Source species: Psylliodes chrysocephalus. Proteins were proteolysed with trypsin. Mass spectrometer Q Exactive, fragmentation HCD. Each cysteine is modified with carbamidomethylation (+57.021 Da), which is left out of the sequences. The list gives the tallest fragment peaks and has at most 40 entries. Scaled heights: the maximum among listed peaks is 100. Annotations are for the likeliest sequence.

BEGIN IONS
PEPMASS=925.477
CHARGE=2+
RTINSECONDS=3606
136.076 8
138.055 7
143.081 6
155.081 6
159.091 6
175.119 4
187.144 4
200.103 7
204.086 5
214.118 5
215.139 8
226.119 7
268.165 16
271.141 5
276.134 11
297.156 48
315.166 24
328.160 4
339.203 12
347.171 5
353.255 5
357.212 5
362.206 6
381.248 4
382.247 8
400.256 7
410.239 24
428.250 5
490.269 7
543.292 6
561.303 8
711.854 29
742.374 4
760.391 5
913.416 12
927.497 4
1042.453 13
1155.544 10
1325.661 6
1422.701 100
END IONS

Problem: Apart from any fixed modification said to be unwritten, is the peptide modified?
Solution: No, none.

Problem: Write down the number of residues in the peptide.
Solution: Peptide length = 17 residues.

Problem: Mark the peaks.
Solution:
* 136.076 = imm. Y
* 143.081 = b(2)
* 155.081 = int PG
* 175.119 = y(1)
* 187.144 = int TI-CO
* 214.118 = b(3)
* 215.139 = int TI
* 268.165 = int IPG
* 276.134 = int QF
* 297.156 = b(4)-H2O
* 315.166 = b(4)
* 357.212 = int AATI
* 381.248 = int IPGL
* 400.256 = a(5)
* 410.239 = b(5)-H2O
* 428.250 = b(5)
* 711.854 = y(12)²⁺
* 913.416 = y(7)
* 1042.453 = y(8)
* 1155.544 = y(9)
* 1422.701 = y(12)

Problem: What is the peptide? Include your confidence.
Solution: AAATIPGLIEGNEYQFR
Match confidence: 99%